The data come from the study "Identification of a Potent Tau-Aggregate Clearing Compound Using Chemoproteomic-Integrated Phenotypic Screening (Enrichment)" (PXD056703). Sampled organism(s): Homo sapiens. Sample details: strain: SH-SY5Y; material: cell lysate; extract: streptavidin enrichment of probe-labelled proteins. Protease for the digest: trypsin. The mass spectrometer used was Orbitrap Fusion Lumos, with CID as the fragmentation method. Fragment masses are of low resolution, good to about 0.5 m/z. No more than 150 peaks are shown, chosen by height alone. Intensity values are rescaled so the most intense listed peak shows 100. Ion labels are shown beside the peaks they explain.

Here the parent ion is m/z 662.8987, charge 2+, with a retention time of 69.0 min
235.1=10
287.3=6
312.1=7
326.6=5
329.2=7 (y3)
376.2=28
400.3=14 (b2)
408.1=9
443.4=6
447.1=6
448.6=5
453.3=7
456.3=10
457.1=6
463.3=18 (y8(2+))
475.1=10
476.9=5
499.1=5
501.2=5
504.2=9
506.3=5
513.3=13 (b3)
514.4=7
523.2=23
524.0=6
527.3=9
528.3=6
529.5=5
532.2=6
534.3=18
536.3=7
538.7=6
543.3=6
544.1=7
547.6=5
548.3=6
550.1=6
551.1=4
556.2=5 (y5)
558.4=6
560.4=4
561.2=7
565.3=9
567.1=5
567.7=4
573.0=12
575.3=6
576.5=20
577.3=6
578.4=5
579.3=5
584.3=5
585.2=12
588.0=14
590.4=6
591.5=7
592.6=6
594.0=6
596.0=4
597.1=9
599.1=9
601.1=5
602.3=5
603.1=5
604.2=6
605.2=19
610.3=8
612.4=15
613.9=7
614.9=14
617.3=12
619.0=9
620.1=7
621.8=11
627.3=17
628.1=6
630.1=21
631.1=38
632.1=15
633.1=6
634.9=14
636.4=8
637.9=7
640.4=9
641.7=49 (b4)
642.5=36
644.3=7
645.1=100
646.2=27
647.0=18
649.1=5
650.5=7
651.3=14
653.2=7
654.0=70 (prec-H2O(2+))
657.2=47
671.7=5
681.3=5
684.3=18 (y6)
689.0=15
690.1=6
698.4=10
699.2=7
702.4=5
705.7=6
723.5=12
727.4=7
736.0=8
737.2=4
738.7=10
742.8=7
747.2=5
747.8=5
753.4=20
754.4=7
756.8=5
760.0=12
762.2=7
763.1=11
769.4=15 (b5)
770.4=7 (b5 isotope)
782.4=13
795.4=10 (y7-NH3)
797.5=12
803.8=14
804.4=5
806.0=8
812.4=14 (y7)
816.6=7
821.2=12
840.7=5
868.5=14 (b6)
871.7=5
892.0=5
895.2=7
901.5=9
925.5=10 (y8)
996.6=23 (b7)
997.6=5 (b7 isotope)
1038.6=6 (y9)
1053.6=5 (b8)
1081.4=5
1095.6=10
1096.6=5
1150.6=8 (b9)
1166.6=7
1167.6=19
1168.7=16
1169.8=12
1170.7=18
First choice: (tmt)-GLLQQVQGPR (99%)
Elemental formula: C55[13C]4H102N17[15N]O16
Calculated monoisotopic mass: 1323.7826 Da
Bond coverage: 9 of 9
Source protein: Transmembrane protein 214 (TMEM214, Q6NUQ4)
Residues: 470-479
Protein's organism: Homo sapiens
Neutral mass: 1323.783 Da
Residues the ladder does not order: none